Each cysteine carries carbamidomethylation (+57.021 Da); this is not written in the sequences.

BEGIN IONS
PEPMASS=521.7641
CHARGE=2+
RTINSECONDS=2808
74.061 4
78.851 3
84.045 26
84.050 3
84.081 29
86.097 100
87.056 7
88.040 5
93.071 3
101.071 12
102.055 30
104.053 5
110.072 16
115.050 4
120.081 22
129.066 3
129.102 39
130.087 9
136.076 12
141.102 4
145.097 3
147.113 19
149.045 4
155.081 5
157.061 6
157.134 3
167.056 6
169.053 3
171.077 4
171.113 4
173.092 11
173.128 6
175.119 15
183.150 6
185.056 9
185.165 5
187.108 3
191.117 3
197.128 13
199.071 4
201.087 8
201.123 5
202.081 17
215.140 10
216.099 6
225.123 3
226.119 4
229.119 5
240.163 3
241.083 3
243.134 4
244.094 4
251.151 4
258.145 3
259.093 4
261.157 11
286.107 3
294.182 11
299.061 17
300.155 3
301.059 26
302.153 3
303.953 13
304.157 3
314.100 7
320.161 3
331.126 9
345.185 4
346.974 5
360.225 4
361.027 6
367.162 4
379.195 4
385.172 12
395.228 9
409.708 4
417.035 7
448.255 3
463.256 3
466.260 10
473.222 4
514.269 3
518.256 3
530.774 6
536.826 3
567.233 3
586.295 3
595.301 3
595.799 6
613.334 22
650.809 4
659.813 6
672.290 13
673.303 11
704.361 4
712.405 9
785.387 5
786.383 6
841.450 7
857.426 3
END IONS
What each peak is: y1 147.113, y2 294.182, y3 395.228, y4 466.260, y5 613.334, y6 712.405, y7 841.450, b2 202.081, b3 331.126, y1-H2O 129.102, y1-NH3 130.087, y4-H2O 448.255, y4-NH3++ 225.123, b2-NH3 185.056, b3-NH3 314.100, immonium T 74.061, immonium E-H2O 84.045, immonium K-NH3 84.081, immonium N 87.056, immonium E 102.055, immonium F 120.081
Peptide matches: {"SNEVFATFK": "very strong"}
Modifications: none
Molecular formula: C48H71N11O15
Bonds covered: 7 of 8
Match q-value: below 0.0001
Protein's organism: Mus musculus

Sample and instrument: In terms of species, the sample is from Mus musculus. Proteins were proteolysed with trypsin. Fragmentation was carried out by HCD, with Q Exactive HF as the instrument.